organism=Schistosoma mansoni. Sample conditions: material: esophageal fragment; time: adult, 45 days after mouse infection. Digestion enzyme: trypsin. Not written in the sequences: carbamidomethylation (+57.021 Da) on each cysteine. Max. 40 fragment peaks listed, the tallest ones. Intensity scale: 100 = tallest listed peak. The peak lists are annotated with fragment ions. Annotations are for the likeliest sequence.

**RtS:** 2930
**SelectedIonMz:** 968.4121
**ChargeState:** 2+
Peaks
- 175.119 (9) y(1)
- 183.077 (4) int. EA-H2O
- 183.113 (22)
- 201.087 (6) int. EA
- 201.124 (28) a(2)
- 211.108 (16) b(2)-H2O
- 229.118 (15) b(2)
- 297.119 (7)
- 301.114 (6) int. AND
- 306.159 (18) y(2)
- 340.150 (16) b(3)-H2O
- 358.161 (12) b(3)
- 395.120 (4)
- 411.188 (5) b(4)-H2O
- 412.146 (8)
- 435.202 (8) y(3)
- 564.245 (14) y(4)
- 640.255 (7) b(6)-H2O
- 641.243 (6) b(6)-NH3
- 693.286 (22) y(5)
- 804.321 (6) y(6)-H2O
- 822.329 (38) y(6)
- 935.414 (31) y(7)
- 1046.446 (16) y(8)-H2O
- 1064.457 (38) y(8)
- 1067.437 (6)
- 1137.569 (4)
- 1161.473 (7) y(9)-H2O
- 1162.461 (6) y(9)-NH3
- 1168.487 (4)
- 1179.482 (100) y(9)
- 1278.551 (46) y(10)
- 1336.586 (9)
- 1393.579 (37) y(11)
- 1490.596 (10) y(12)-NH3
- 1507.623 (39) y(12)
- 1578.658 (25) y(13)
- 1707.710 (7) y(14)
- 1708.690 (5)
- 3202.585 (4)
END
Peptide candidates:
1. EVEANDVDEIEEEEMR | 0.99
Mods: none
Chemical formula: C77H122N20O36S
Precursor error: +2.3 ppm
Explained intensity: 89%
Species: Schistosoma mansoni